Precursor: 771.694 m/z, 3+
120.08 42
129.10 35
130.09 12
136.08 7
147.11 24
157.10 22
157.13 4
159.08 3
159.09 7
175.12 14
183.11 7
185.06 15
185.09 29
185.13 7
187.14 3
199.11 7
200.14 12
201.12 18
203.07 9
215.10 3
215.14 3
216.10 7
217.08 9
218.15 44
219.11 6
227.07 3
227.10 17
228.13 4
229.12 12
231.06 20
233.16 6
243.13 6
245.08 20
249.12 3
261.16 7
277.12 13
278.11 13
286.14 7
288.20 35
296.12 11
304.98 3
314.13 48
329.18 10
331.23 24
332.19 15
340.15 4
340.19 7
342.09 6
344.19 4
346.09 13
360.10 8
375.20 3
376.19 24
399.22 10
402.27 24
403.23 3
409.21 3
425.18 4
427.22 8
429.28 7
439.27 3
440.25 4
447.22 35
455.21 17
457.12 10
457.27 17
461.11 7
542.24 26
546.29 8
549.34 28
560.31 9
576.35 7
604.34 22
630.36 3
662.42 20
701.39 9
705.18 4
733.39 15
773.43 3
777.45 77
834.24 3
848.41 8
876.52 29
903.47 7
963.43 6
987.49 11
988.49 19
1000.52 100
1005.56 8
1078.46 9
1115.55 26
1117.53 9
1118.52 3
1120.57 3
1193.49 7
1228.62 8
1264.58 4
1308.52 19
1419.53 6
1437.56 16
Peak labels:
- immonium F, 120.08
- y1-H2O, 129.10
- y1-NH3, 130.09
- y1, 147.11
- y2-H2O, 200.14
- y2-NH3, 201.12
- y2, 218.15
- internal TNL, 329.18
- y3, 331.23
- internal LFA, 332.19
- internal EDD-H2O, 342.09
- b3, 344.19
- internal DDD, 346.09
- internal EDD, 360.10
- internal NLF, 375.20
- internal DLF, 376.19
- y4, 402.27
- a4, 429.28
- b4-H2O, 439.27
- b4-NH3, 440.25
- internal DLFA, 447.22
- b4, 457.27
- internal DDDD, 461.11
- y5, 549.34
- a5, 576.35
- b5, 604.34
- y6, 662.42
- b6, 733.39
- y7, 777.45
- b7, 848.41
- y8, 876.52
- b8, 963.43
- y9, 1005.56
- b9, 1078.46
- b10, 1193.49
- b11, 1308.52
- b12, 1437.56
Match: KTNLFEDDDDDEVDLFAIAK (99%)
PTMs: none | Organism: Mus musculus | Measured neutral mass: 2312.060 Da | Stretches of unproven order: K1-N3
Probably co-isolated: SPELDPMAALNDIR, charge 2, m/z 771.38; its peaks: y1 175.12, b2 185.09, y2 288.20, b3 314.13, y3 403.23, b4 427.22, b5 542.24, y5 630.36, y6 701.39, y8 903.47, y9 1000.52, y10 1115.55, y11 1228.62

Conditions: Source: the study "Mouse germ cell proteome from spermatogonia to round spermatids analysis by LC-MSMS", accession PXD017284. The sample comes from Mus musculus. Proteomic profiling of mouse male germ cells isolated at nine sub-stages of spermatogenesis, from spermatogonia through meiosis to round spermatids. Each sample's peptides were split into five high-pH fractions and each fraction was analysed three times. Proteins were digested with trypsin. The peptide ions were fragmented by HCD; the mass spectrometer was Q Exactive HF.